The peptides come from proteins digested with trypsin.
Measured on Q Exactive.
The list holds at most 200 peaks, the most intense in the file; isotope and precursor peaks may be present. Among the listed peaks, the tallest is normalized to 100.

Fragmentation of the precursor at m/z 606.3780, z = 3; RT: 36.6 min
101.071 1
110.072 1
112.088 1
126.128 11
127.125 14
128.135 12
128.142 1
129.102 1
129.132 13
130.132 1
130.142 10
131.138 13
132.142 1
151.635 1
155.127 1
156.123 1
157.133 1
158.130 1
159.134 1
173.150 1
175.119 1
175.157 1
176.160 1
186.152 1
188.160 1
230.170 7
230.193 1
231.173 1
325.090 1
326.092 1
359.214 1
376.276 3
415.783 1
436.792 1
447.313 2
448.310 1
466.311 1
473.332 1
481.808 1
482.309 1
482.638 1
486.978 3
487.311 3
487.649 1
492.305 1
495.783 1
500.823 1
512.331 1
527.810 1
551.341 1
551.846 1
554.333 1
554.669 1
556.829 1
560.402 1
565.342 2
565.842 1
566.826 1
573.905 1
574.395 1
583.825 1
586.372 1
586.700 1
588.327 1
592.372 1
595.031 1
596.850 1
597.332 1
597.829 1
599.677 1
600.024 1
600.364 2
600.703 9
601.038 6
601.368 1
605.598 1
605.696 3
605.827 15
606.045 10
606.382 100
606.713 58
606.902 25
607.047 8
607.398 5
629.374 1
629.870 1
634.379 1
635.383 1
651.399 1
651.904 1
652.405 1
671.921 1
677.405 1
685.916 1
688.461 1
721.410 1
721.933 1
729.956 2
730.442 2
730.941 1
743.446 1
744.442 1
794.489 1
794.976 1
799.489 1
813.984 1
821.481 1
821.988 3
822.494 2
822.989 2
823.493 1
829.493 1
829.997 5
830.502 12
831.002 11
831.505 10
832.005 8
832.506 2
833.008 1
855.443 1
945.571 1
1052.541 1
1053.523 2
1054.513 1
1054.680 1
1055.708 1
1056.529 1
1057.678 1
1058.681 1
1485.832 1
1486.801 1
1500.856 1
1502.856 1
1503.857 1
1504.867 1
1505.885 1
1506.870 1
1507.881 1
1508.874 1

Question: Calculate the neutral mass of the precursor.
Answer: 1816.112 Da, the result of (m/z minus 1.00728) times 3.

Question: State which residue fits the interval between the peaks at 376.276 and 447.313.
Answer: Observed 71.037, residue mass 71.037, matched to alanine (A).

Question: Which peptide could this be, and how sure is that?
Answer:
1) (tmt)-EK(tmt)RQEQIAK(tmt) 99%

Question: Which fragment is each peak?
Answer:
  101.071 imm. Q
  112.088 imm. R-NH3
  126.128 tag reporter
  127.125 tag reporter
  128.135 tag reporter
  128.142 tag reporter
  129.132 tag reporter
  130.132 tag reporter
  130.142 tag reporter
  131.138 tag reporter
  132.142 tag reporter M+1
  230.170 cleaved tag
  231.173 cleaved tag M+1
  359.214 b1
  376.276 y1
  436.792 b3 2+
  447.313 y2
  486.978 y8 3+
  487.311 y8 3+ M+1
  487.649 y8 3+ M+2
  492.305 b4-NH3 2+
  500.823 b4 2+
  551.341 y7 2+
  551.846 y7 2+ M+1
  556.829 b5-NH3 2+
  560.402 y3
  565.342 b5 2+
  565.842 b5 2+ M+1
  600.703 p-NH3 3+
  601.038 p-NH3 3+ M+1
  601.368 p-NH3 3+ M+2
  606.382 p 3+
  606.713 p 3+ M+1
  607.047 p 3+ M+2
  629.374 b6 2+
  629.870 b6 2+ M+1
  677.405 b7-NH3 2+
  685.916 b7 2+
  688.461 y4
  729.956 y8 2+
  799.489 y5-H2O
  945.571 y6